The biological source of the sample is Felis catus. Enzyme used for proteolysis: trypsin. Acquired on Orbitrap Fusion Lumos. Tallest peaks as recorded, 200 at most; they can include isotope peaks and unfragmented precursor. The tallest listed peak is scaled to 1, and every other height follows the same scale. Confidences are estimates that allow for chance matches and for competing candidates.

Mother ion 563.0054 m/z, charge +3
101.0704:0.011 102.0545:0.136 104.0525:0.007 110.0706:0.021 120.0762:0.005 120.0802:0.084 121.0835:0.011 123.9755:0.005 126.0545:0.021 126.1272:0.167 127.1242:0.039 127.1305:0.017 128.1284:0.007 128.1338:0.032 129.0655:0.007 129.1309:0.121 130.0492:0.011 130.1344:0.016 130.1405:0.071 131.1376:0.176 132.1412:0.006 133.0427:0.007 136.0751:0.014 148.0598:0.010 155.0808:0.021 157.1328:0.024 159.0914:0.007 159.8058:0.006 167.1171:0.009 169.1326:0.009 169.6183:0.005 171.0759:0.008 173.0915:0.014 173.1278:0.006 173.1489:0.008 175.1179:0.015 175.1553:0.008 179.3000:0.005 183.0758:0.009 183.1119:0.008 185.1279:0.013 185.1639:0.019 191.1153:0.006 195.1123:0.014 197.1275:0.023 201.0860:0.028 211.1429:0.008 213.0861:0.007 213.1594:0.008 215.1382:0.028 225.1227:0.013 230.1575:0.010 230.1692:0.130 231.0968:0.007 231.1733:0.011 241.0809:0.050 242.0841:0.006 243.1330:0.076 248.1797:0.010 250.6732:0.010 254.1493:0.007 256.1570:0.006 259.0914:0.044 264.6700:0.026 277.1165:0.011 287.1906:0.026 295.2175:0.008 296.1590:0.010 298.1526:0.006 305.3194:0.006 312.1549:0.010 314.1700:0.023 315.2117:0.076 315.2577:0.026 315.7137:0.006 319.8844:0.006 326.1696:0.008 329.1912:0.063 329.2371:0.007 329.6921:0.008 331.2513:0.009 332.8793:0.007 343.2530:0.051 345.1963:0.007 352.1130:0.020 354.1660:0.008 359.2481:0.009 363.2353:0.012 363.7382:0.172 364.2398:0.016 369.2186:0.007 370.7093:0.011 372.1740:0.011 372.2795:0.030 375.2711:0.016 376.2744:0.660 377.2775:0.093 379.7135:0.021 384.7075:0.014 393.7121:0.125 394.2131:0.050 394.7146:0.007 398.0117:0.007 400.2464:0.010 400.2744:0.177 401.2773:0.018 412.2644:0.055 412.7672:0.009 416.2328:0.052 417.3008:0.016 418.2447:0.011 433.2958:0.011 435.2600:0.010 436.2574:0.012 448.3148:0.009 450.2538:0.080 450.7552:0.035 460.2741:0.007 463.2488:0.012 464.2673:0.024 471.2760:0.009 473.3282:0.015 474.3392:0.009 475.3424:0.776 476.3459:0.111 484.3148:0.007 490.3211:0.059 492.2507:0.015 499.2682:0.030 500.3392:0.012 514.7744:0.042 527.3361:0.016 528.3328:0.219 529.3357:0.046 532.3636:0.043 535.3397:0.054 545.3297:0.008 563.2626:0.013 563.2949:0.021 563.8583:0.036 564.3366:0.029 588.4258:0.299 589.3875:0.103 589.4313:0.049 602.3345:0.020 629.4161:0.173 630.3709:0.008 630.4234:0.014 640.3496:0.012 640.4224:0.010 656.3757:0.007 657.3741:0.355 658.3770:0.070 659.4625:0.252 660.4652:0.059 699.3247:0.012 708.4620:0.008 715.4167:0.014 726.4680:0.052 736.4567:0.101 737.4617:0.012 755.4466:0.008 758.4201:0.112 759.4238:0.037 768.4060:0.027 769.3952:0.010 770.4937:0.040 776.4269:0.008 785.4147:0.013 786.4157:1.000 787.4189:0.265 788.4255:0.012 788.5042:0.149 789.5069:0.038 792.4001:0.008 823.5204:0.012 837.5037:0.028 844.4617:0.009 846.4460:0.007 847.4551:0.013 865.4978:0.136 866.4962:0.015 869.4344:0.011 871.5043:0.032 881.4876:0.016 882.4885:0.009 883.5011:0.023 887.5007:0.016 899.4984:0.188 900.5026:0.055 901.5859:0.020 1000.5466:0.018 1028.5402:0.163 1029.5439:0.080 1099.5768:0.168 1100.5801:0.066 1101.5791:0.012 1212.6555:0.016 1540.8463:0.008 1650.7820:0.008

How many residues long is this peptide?
The peptide is 11 residues long.

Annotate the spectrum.
| m/z | ion |
|---|---|
| 376.2744 | y1 |
| 475.3424 | y2 |
| 588.4258 | y3 |
| 659.4625 | y4 |
| 788.5042 | y5 |
| 901.5859 | y6 |
| 287.1906 | b1 |
| 400.2744 | b2 |
| 528.3328 | b3 |
| 657.3741 | b4 |
| 786.4157 | b5 |
| 899.4984 | b6 |
| 1028.5402 | b7 |
| 1099.5768 | b8 |
| 1212.6555 | b9 |
| 359.2481 | y1-NH3 |
| 770.4937 | y5-H2O |
| 640.3496 | b4-NH3 |
| 768.4060 | b5-H2O |
| 769.3952 | b5-NH3 |
| 881.4876 | b6-H2O |
| 372.2795 | a2 |
| 500.3392 | a3 |
| 758.4201 | a5 |
| 871.5043 | a6 |
| 1000.5466 | a7 |
| 157.1328 | AL-CO internal |
| 173.0915 | EA-CO internal |
| 183.0758 | EA-H2O internal |
| 185.1279 | AL internal |
| 185.1639 | LV-CO internal |
| 201.0860 | EA internal |
| 213.1594 | LV internal |
| 215.1382 | EI-CO internal |
| 225.1227 | EI-H2O internal |
| 231.0968 | EE-CO internal |
| 241.0809 | EE-H2O internal |
| 243.1330 | EI internal |
| 259.0914 | EE internal |
| 296.1590 | IEA-H2O internal |
| 314.1700 | IEA internal |
| 354.1660 | EEI-H2O internal |
| 372.1740 | EEI internal |
| 101.0704 | imm(Q) |
| 102.0545 | imm(E) |
| 230.1692 | tag ion |
| 126.1272 | reporter ion |
| 127.1242 | reporter ion |
| 127.1305 | reporter ion |
| 128.1284 | reporter ion |
| 128.1338 | reporter ion |
| 129.1309 | reporter ion |
| 130.1344 | reporter ion |
| 130.1405 | reporter ion |
| 131.1376 | reporter ion |
| 132.1412 | reporter ion M+1 |
| 231.1733 | tag ion M+1 |
| 242.0841 | EE-H2O internal M+1 |
| 377.2775 | y1 M+1 |
| 401.2773 | b2 M+1 |
| 476.3459 | y2 M+1 |
| 529.3357 | b3 M+1 |
| 589.4313 | y3 M+1 |
| 658.3770 | b4 M+1 |
| 660.4652 | y4 M+1 |
| 759.4238 | a5 M+1 |
| 787.4189 | b5 M+1 |
| 788.4255 | b5 M+2 |
| 789.5069 | y5 M+1 |
| 882.4885 | b6-H2O M+1 |
| 900.5026 | b6 M+1 |
| 1029.5439 | b7 M+1 |
| 1100.5801 | b8 M+1 |
| 1101.5791 | b8 M+2 |

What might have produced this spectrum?
1. [TMT6plex]-GIQEEIEALVK[TMT6plex] 99%

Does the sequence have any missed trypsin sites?
The peptide contains none.